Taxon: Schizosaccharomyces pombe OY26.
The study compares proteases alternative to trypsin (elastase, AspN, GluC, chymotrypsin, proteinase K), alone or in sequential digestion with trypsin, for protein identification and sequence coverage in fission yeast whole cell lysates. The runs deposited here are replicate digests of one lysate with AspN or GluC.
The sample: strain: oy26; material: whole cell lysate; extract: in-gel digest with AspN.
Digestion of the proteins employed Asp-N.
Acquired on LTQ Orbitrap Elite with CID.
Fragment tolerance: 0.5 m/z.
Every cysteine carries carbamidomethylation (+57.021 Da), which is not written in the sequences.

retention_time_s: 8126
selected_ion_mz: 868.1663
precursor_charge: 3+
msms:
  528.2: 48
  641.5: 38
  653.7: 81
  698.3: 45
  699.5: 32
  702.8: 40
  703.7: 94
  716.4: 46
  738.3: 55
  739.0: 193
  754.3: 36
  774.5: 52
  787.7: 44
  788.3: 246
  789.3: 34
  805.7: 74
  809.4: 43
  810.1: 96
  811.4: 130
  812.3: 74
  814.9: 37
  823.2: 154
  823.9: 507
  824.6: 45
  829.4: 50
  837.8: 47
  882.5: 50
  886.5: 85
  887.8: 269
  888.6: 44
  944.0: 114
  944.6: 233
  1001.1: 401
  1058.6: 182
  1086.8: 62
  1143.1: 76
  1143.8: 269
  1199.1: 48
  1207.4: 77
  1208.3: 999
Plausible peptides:
- DVPGVALGGALKNIVAVAAGIIDGLELG	secure
Modified residues: none; Elemental formula: C117H200N30O36; Calculated monoisotopic mass: 2601.4742 Da; Precursor error: +1.1 ppm; Matched intensity: 45%; Bond coverage: 10 of 27; From protein: Glycerol-3-phosphate dehydrogenase [NAD(+)] 2 (gpd2, Q09845); Species: Schizosaccharomyces pombe; Stretches of unproven order: D1-I14, V15-V17, E26-G28
Marked peaks: 653.7 is b14++; 698.3 is y7-H2O; 716.4 is y7; 788.3 is b17++; 811.4 is y8-H2O; 812.3 is y8-H2O 13C; 823.9 is b18++; 829.4 is y8; 886.5 is y9; 887.8 is b20++; 944.0 is b21++; 1001.1 is b22++; 1058.6 is b23++; 1086.8 is b24++; 1143.1 is b25++